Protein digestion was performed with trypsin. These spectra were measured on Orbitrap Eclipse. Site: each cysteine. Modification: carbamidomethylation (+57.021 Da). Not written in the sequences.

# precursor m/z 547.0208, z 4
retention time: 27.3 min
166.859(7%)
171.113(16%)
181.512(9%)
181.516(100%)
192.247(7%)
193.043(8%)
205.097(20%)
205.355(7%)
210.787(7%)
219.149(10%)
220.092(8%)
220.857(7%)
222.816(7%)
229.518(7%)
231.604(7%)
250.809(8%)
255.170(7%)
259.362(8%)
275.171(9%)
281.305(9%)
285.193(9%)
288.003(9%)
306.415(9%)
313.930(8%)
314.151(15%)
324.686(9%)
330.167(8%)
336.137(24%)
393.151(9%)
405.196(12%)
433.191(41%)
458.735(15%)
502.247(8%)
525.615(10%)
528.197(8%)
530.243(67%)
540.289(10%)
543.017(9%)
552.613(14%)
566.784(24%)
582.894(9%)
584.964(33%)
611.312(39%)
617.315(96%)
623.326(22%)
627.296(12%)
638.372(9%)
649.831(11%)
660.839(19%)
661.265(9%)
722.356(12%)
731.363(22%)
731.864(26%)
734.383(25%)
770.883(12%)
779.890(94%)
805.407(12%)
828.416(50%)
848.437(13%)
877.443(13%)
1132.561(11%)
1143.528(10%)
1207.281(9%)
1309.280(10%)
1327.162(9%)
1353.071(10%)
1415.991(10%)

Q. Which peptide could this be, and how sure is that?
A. FGMPPPPSELAQQQHHQGAK (prob. 99%)

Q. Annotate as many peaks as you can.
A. y17+++ 617.315 | y14++ 779.890 | b5 530.243 | y15++ 828.416 | b4 433.191 | y16+++ 584.964 | y13++ isotope 731.864 | b3 336.137 | y10++ 566.784 | y11++ 623.326 | y13++ 731.363 | b2 205.097 | y15+++ 552.613 | b6 627.296 | y7 805.407 | a4 405.196 | y14-H2O++ 770.883 | y13-H2O++ 722.356 | y10 1132.561 | y5 540.289 | y3 275.171 | int SEL 330.167 | a5 502.247

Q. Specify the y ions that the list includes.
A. y3, y5, y7, y10, y11, y13, y14, y15, y16 and y17.

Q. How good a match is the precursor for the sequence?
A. The calculated m/z equals 547.0206; accordingly, the error equals +0.3 ppm.